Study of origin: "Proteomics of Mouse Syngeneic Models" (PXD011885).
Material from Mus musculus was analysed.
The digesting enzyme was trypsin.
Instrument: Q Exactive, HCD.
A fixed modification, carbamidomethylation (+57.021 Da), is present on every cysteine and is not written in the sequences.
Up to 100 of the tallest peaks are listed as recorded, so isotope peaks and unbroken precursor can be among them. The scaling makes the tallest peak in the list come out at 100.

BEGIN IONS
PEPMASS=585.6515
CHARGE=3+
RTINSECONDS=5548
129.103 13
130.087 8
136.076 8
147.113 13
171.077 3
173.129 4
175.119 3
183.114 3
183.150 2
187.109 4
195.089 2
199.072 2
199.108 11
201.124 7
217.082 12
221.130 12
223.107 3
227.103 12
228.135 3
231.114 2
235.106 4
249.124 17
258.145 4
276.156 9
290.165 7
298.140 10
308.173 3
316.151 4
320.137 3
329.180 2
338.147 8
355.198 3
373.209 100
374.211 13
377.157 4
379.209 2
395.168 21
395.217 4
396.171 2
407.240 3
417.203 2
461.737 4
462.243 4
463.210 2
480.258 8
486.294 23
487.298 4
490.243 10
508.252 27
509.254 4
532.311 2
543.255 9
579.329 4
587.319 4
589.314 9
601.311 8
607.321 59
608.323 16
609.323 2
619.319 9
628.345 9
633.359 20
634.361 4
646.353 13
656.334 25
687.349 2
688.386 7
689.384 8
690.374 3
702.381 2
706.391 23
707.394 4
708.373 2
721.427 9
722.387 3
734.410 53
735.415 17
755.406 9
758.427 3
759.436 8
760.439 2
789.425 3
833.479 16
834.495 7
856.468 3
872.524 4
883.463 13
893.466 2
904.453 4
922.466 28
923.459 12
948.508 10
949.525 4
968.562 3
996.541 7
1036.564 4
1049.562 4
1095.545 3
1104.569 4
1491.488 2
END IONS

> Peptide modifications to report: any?
Nope.

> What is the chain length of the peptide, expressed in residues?
Peptide length = 16 residues.

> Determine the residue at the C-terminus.
K, lysine.

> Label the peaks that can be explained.
129.103 (y1-H2O), 130.087 (y1-NH3), 147.113 (y1), 173.129 (internal VT-CO), 183.114 (internal VT-H2O), 187.109 (y3++), 195.089 (internal HG), 199.072 (internal TD-H2O), 199.108 (internal PE-CO), 201.124 (internal VT), 217.082 (internal TD), 221.130 (internal TF-CO), 227.103 (internal PE), 231.114 (internal TF-H2O), 249.124 (internal TF), 258.145 (y2-H2O), 276.156 (y2), 298.140 (internal VTD-H2O), 308.173 (internal HGI), 316.151 (internal VTD), 320.137 (b3-H2O), 338.147 (b3), 355.198 (y3-H2O), 373.209 (y3), 374.211 (y3 13C), 377.157 (b4-H2O), 379.209 (internal AHGI), 395.168 (b4), 395.217 (b8-H2O++), 396.171 (b4 13C), 407.240 (internal HGIV), 417.203 (internal TDVT), 461.737 (b9++), 462.243 (b9++ 13C), 480.258 (a5), 486.294 (y4), 487.298 (y4 13C), 490.243 (b5-H2O), 508.252 (b5), 509.254 (b5 13C), 579.329 (a6), 589.314 (b6-H2O), 607.321 (b6), 608.323 (b6 13C), 609.323 (b6 13C2), 633.359 (y5), 634.361 (y5 13C), 688.386 (b7-H2O), 706.391 (b7), 707.394 (b7 13C), 734.410 (y6), 735.415 (y6 13C), 789.425 (b8-H2O), 833.479 (y7), 904.453 (b9-H2O), 922.466 (b9), 948.508 (y8), 1049.562 (y9), 1104.569 (b11-H2O)

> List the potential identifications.
EAHGIVVTDVTFLPEK
Estimated probability: 99%

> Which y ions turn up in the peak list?
y1, y2, y3, y4, y5, y6, y7, y8 and y9.